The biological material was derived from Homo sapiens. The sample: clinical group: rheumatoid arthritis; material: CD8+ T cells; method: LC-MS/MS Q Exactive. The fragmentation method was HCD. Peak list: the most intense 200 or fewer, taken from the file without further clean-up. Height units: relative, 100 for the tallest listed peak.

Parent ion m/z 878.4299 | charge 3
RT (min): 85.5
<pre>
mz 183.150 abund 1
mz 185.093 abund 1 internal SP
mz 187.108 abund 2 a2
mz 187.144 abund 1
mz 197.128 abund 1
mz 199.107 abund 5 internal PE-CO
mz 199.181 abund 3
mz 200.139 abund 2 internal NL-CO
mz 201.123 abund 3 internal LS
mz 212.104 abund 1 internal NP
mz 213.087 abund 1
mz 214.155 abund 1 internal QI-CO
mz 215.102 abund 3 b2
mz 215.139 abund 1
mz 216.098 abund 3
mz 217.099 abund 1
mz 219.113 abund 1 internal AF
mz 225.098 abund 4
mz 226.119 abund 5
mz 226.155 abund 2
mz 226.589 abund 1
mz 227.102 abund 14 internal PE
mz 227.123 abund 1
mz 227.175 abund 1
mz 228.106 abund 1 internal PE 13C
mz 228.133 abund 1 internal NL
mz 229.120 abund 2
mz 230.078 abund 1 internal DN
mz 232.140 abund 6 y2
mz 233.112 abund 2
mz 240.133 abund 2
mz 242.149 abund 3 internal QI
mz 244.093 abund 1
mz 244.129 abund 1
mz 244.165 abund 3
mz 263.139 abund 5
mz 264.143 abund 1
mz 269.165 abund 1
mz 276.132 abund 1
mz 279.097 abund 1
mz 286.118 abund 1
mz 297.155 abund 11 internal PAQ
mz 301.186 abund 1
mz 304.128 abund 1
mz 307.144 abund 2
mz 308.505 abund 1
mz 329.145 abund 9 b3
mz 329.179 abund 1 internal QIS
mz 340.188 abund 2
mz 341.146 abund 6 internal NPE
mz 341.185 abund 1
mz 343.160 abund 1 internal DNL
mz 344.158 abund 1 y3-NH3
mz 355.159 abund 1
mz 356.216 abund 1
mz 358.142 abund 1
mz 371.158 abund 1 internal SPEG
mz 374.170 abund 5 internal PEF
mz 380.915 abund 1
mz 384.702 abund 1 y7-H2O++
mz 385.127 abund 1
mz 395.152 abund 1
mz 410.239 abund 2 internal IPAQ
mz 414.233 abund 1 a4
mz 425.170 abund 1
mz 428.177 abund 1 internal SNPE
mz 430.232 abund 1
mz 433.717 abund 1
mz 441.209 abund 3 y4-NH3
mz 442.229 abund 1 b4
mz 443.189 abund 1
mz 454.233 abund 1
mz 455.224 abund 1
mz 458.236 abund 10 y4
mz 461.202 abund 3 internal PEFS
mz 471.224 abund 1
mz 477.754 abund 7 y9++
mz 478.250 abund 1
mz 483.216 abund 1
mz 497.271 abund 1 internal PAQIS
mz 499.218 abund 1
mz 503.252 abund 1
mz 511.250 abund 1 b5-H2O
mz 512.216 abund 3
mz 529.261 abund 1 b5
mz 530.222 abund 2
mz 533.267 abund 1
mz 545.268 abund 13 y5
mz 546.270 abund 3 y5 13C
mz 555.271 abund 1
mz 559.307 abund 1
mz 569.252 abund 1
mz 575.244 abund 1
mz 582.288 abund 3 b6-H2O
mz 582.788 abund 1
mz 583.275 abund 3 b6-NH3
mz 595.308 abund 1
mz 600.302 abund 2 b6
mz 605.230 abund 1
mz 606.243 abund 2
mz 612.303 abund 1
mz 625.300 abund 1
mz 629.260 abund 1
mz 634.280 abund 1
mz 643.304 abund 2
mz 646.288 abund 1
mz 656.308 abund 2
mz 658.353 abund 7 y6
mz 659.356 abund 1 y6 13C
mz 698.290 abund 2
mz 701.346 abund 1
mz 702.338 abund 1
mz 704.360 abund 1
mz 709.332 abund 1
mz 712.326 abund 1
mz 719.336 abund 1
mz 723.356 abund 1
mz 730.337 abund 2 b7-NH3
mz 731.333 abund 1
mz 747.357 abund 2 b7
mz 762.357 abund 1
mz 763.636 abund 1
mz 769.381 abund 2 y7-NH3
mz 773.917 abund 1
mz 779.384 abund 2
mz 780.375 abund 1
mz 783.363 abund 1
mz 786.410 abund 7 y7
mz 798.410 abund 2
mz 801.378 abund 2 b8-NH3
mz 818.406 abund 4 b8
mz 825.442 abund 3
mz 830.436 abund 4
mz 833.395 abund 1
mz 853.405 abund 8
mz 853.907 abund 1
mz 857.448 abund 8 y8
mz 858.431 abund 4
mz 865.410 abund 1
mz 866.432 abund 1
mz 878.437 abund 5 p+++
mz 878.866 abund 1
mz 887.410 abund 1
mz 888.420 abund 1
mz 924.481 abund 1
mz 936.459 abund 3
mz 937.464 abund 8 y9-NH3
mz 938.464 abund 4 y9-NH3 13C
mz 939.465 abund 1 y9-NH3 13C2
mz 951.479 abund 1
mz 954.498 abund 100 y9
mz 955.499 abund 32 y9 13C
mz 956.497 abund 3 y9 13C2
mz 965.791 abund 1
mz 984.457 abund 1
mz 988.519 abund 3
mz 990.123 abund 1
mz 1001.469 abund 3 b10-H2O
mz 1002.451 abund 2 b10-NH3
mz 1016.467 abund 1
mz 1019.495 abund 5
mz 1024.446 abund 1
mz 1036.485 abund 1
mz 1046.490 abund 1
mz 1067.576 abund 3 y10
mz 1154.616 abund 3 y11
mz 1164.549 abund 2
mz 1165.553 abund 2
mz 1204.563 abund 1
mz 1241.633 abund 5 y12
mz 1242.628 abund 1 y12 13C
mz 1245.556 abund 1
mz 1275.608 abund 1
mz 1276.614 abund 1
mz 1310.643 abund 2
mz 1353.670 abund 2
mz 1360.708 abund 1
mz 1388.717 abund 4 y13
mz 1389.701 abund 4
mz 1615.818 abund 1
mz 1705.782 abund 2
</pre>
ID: VDNLSAFASNPEFSSIPAQISPEGR
Certainty: 99%
PTMs: none
Elemental formula: C115H177N31O40
Error: -3.4 ppm
Protein's organism: Homo sapiens
Observed mass: 2632.268 Da
Order not fixed by the main ion series: V1-D2, S9-E12, P22-E23, G24-R25